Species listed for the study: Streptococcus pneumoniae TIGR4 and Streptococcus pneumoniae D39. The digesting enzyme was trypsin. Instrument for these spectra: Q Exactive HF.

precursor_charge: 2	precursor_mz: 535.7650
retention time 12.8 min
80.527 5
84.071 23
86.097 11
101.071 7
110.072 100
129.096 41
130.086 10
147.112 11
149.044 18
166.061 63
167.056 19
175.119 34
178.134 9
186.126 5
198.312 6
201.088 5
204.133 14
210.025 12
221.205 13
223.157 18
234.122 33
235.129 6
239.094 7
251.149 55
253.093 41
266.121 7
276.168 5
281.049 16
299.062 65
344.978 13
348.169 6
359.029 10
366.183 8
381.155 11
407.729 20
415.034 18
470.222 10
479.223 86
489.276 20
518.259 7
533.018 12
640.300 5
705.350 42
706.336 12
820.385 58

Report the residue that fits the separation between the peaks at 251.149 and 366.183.
It works out to 115.034, which fits aspartate (D) (residue mass 115.027).

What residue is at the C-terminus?
Arginine, written R.

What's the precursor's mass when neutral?
By the relation M = (m/z − 1.00728) × 2, M is 1069.515 Da.

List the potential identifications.
IHDSESQVR 0.98

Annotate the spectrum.
  86.097 L/I immonium
  101.071 Q immonium
  110.072 H immonium
  175.119 y(1)
  223.157 a(2)
  251.149 b(2)
  253.093 internal HD
  348.169 b(3)-H2O
  366.183 b(3)
  470.222 y(8)-H2O++
  479.223 y(8)++
  489.276 y(4)
  705.350 y(6)
  820.385 y(7)